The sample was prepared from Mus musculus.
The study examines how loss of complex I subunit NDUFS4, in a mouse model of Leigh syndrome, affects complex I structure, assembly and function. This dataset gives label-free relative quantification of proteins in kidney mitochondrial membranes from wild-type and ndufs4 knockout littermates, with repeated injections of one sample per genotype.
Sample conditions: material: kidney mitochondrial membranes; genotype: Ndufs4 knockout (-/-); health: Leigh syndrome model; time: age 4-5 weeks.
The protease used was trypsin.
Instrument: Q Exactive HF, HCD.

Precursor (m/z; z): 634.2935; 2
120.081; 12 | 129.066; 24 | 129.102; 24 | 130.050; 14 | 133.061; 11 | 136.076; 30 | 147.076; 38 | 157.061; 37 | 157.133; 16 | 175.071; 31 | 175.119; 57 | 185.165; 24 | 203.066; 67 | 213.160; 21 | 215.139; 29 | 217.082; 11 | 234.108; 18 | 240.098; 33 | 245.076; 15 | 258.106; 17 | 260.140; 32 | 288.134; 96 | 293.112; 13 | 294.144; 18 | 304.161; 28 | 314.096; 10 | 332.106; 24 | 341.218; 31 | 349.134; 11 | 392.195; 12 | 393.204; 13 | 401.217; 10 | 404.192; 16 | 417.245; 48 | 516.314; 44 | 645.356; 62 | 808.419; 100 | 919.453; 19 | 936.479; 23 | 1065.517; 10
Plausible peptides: {"SDEQYEVIER": "confident"}
PTMs: none | Monoisotopic mass: 1266.5728 Da | Precursor mass error: -0.3 ppm | Matched intensity: 60% | Cleavages seen: 8 of 9 | From protein: Low-density lipoprotein receptor-related protein 2 (Lrp2, A2ARV4) | Position in protein: 1977-1986 | Precursor neutral mass: 1266.572 Da | Peptide ends: one end was not made by the enzyme | Residues whose order the peaks leave open: S1-D2
Labelled peaks: 808.419 y6, 203.066 b2, 645.356 y5, 175.119 y1, 417.245 y3, 516.314 y4, 240.098 internal EQ-H2O, 175.071 a2, 136.076 imm Y, 304.161 y2, 185.165 internal VI-CO, 332.106 b3, 936.479 y7, 213.160 internal VI, 919.453 y7-NH3, 258.106 internal EQ, 245.076 internal DE, 293.112 internal YE, 217.082 internal DE-CO, 1065.517 y8, 314.096 b3-H2O